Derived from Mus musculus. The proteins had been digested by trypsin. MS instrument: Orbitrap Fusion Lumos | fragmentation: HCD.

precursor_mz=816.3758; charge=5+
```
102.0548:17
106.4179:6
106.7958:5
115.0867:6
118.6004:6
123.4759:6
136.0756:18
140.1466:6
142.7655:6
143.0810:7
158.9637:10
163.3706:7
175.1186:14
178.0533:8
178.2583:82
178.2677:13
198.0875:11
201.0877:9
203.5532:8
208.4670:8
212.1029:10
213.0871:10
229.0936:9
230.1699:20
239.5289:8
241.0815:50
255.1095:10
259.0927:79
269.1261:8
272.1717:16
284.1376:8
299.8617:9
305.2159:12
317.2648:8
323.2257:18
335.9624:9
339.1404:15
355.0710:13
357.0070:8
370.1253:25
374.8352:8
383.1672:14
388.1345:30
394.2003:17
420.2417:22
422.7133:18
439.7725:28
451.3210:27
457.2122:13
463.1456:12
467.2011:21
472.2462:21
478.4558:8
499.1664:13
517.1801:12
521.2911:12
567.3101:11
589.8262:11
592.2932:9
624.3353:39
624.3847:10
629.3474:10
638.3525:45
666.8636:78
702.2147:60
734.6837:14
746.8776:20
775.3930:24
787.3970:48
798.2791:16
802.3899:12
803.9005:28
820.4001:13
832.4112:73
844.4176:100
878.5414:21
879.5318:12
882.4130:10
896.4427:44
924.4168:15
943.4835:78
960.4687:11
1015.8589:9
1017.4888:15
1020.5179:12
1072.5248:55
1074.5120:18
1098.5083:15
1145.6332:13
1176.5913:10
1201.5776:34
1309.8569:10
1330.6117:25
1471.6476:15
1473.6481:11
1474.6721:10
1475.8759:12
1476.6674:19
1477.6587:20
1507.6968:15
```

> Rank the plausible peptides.
[TMTpro]-DFGYGVEEEEEEAAAGGGGGAGAGGGC[Carbamidomethyl]GPGGADSSK[TMTpro]PR
Certainty: firm

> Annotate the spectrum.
[(175.12, "y1"), (272.17, "y2"), (878.54, "y5"), (439.77, "y5++"), (589.83, "y9++"), (638.35, "y10++"), (666.86, "y11++"), (746.88, "y12++"), (775.39, "y13++"), (803.90, "y14++"), (832.41, "y15++"), (896.44, "y17++"), (960.47, "y19++"), (1017.49, "y21++"), (1074.51, "y23++"), (420.24, "b1"), (567.31, "b2"), (624.34, "b3"), (787.40, "b4"), (844.42, "b5"), (943.48, "b6"), (1072.52, "b7"), (1201.58, "b8"), (1330.61, "b9"), (629.35, "y10-H2O++"), (115.09, "AA-CO internal"), (143.08, "AA internal"), (201.09, "EA internal"), (212.10, "GPG internal"), (229.09, "GGGG internal"), (241.08, "EE-H2O internal"), (259.09, "EE internal"), (269.13, "GPGG internal"), (370.13, "EEE-H2O internal"), (388.13, "EEE internal"), (517.18, "EEEE internal"), (102.05, "immonium E"), (136.08, "immonium Y"), (305.22, "tag ion")]

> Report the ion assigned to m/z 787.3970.
That's b4 at m/z 787.3970, in other words the first 4 residues (DFGY), charge 1+.

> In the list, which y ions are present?
y1, y2, y5, y9, y10, y11, y12, y13, y14, y15, y17, y19, y21 and y23.

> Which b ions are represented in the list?
b1, b2, b3, b4, b5, b6, b7, b8 and b9.

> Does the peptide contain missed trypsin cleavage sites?
Missed sites: 0.